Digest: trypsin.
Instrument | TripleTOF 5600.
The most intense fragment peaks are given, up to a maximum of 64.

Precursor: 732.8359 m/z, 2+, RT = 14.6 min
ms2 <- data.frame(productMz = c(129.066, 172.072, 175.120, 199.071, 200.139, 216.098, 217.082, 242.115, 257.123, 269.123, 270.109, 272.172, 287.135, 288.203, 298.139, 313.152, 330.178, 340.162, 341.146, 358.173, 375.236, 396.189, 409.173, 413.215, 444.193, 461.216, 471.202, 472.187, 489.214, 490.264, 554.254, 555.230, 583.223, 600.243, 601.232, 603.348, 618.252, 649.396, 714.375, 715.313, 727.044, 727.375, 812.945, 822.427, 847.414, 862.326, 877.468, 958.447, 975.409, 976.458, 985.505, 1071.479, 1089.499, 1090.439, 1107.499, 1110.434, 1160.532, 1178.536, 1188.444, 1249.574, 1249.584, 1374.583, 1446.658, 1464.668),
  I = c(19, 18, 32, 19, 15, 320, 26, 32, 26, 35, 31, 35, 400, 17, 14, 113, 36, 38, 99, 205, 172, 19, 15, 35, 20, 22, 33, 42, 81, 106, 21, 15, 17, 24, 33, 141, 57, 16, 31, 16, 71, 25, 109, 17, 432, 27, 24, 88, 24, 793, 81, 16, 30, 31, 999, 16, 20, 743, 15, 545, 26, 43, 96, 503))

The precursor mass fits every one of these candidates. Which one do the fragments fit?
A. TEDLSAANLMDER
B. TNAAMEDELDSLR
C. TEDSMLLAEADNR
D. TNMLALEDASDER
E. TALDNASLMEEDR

Candidate B.

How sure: secure
Fragment assignments: y(1) (175.120) | b(2)-NH3 (199.071) | b(2) (216.098) | internal-NAA (257.123) | b(3)-H2O (269.123) | b(3)-NH3 (270.109) | b(3) (287.135) | y(2) (288.203) | a(4) (330.178) | b(4)-H2O (340.162) | b(4)-NH3 (341.146) | b(4) (358.173) | y(3) (375.236) | a(5) (461.216) | b(5)-H2O (471.202) | b(5)-NH3 (472.187) | b(5) (489.214) | y(4) (490.264) | y(9)++ (554.254) | b(6)-H2O (600.243) | b(6)-NH3 (601.232) | y(5) (603.348) | b(6) (618.252) | y(6)-H2O (714.375) | y(7) (847.414) | b(8) (862.326) | y(8)-H2O (958.447) | b(9) (975.409) | y(8) (976.458) | y(9)-H2O (1089.499) | b(10) (1090.439) | y(9) (1107.499) | y(10)-H2O (1160.532) | y(10) (1178.536) | y(11) (1249.574) | precursor (1464.668)